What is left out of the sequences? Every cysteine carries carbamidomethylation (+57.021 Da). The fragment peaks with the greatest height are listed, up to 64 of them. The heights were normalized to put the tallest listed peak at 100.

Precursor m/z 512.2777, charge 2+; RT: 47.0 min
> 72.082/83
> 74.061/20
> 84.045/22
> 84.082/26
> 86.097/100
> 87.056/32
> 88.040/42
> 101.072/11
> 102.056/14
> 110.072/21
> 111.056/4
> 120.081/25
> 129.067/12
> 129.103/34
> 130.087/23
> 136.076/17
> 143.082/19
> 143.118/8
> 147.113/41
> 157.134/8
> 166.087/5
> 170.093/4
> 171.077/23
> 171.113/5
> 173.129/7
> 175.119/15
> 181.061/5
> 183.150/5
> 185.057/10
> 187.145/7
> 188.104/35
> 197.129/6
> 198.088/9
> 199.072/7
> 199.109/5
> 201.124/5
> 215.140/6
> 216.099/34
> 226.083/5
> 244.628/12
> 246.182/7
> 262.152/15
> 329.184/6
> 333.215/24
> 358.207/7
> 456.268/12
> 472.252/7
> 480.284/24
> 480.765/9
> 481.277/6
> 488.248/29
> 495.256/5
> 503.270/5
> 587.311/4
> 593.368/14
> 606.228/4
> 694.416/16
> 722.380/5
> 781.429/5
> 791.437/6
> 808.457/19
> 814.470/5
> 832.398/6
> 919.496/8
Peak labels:
- 72.082: immonium V
- 74.061: immonium T
- 84.082: immonium K-NH3
- 86.097: immonium L/I
- 87.056: a1
- 120.081: immonium F
- 129.103: y1-H2O
- 130.087: y1-NH3
- 147.113: y1
- 187.145: TL-CO internal
- 188.104: a2
- 197.129: TL-H2O internal
- 198.088: b2-H2O
- 199.072: b2-NH3
- 215.140: TL internal
- 216.099: b2
- 246.182: y2
- 329.184: NTL internal
- 333.215: y3
- 480.284: y4
- 503.270: precursor-H2O 2+
- 593.368: y5
- 694.416: y6
- 791.437: y7-NH3
- 808.457: y7
First choice: NTNTLFSVK [near certain]
Modifications: none
Theoretical neutral mass: 1022.5397 Da
Bond coverage: 7 of 8
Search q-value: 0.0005
Source protein: DNA-binding protein SATB1 (SATB1, Q01826)
Position in protein: 736-744
Taxon: Homo sapiens
Residues the ladder does not order: N1-T2

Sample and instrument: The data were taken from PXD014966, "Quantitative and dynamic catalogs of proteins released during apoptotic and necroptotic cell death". The analysed material came from Homo sapiens. Conditions of this sample: time: 1 h; method: label-free. Proteins were digested with trypsin. MS/MS fragmentation: HCD.